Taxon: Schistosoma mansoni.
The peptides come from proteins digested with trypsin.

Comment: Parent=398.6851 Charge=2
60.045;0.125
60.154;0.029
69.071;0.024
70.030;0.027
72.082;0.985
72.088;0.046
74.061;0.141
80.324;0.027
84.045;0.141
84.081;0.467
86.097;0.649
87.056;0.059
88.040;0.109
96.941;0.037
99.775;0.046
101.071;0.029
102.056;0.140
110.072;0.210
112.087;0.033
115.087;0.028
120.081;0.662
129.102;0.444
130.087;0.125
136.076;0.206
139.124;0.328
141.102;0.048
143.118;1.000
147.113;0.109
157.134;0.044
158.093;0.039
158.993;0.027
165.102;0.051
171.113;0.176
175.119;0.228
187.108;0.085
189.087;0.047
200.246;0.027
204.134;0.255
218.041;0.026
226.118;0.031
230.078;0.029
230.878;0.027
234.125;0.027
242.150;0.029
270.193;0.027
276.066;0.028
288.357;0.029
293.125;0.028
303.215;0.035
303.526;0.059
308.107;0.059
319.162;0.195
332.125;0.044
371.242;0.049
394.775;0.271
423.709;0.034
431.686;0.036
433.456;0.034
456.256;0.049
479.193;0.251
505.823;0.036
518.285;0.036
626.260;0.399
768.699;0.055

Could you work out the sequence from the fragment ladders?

The precursor is at m/z 398.6851, its charge is 2+, and its neutral mass is 795.356 Da.

The y ladder begins at 19.018 (water plus a proton) and is read from the C-terminus:
y1 147.113: +128.095 = K
y2 204.134: +57.021 = G
y3 319.162: +115.028 = D
y4 479.193: +160.031 = C(+57.02)
y5 626.260: +147.067 = F
Last y ion to whole peptide (MH+): 170.10 = maybe A + V, or G + L/I; order not shown

Together the steps give [gap 170.10]FC(cam)DGK, with each open stretch written as its mass.

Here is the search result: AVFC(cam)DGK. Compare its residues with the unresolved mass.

- AV: calculated 170.106, observed 170.10
Calculated mass 795.359 Da; observed 795.356 Da.

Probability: 99%
Interpreted peaks: 143.12: a2, 72.08: imm. V, 120.08: imm. F, 84.08: imm. K-17, 129.10: y1-18, 626.26: y5, 204.13: y2, 479.19: y4, 319.16: y3, 171.11: b2, 130.09: y1-17, 88.04: imm. D, 147.11: y1, 187.11: y2-17, 308.11: int(FC(cam)), 276.07: int(C(cam)D)